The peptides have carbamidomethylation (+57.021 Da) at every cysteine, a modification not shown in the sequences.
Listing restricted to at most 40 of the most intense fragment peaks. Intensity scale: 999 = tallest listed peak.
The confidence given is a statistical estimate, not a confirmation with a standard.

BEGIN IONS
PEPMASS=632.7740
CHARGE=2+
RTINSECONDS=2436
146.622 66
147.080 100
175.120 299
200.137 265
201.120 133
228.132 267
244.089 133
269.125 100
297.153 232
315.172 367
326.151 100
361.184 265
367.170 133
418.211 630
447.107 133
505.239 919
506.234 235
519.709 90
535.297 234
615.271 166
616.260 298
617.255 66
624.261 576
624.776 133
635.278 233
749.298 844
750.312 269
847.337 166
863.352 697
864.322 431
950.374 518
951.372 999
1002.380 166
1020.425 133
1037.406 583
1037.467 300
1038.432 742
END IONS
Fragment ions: y1 = 175.120, y3 = 361.184, y4 = 418.211, y5 = 505.239, y7 = 749.298, y8 = 863.352, y9 = 950.374, y10 = 1037.406, b3 = 228.132, b4 = 315.172, b9 = 847.337, y6-H2O = 616.260, y6-NH3 = 617.255, b4-H2O = 297.153, a3 = 200.137, precursor-NH3 2+ = 624.261
ID: GGLSSNDESGGER (confidence 0.99)
PTMs: none
Monoisotopic mass: 1263.5327 Da
Mass error: +0.6 ppm
Explained intensity: 58%
Bond coverage: 8 of 12
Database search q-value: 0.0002
Measured neutral mass: 1263.533 Da

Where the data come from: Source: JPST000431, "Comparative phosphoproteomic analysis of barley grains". Conditions of this sample: organism: Hordeum vulgare; material: seed embryo; extract: phosphopeptide enrichment (HAMMOC). Peptides were generated by digestion with trypsin. The instrument used was TripleTOF 5600.